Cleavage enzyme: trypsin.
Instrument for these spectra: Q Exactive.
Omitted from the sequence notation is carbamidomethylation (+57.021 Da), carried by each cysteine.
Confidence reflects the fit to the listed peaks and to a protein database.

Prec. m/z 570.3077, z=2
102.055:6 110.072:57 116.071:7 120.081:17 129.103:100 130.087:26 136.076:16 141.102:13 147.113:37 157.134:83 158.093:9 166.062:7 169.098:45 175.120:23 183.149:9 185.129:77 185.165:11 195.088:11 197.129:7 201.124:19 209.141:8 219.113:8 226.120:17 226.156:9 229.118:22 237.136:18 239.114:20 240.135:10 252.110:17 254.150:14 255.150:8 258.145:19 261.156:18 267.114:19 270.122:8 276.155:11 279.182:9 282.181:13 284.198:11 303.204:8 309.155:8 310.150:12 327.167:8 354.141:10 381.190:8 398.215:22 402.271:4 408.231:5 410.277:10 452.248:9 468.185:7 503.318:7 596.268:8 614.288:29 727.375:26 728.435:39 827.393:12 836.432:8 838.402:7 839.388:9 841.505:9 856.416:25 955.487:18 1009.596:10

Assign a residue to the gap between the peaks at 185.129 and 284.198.
A residue mass of 99.068, that of valine (V), matches the observed gap of 99.069.

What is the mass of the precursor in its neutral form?
1138.601 Da = 2 × (m/z − 1.00728).

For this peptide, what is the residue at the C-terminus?
It is lysine (K).

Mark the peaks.
147.113 y1 +K
261.156 y2 +N
398.215 y3 +H
614.288 y5 +SE
727.375 y6 +I
856.416 y7 +E
955.487 y8 +V
185.129 b2 +AL
284.198 b3 +V
129.103 y1-H2O
130.087 y1-NH3
381.190 y3-NH3
838.402 y7-H2O
839.388 y7-NH3
157.134 a2
354.141 internal SEH
468.185 internal SEHN
102.055 immonium E
110.072 immonium H

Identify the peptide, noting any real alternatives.
ALVEISEHNK, probability 99%